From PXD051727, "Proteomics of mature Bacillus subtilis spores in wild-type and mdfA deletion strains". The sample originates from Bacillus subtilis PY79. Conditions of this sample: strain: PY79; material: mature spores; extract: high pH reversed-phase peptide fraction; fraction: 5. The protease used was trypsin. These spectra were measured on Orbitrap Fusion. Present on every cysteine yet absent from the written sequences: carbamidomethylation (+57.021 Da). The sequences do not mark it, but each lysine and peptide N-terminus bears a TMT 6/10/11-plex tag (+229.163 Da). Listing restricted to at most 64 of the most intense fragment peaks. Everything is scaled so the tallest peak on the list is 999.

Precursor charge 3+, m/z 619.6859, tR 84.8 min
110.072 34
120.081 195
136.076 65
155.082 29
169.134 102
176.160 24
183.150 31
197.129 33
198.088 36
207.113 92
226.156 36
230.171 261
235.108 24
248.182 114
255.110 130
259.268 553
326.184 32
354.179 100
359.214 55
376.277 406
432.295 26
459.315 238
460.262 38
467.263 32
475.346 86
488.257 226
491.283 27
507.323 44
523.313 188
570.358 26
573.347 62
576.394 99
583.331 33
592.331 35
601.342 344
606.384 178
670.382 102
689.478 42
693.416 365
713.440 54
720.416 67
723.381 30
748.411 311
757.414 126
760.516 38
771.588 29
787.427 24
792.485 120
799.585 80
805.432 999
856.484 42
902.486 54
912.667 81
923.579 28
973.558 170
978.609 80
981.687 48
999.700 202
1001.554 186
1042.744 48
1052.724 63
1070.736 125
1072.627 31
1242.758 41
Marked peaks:
376.28,y1
523.31,y2
670.38,y3
757.41,y4
856.48,y5
359.21,b1
488.26,b2
601.34,b3
748.41,b4
805.43,b5
902.49,b6
1001.55,b7
459.32,y2-CH4SO
606.38,y3-CH4SO
693.42,y4-CH4SO
792.49,y5-CH4SO
583.33,b3-H2O
787.43,b5-H2O
460.26,a2
573.35,a3
720.42,a4
973.56,a7
155.08,int GP
169.13,int PV-CO
197.13,int PV
207.11,int SF-CO
235.11,int SF
120.08,Imm-F
230.17,cleaved tag
Potential peptides:
1) EELFGPVVSFM(ox)K | fairly high, 90%
Precursor mass error: +10.7 ppm; Share of listed intensity explained: 67%; Bonds covered: 11 of 11; Measured neutral mass: 1856.036 Da; Stretches of unproven order: none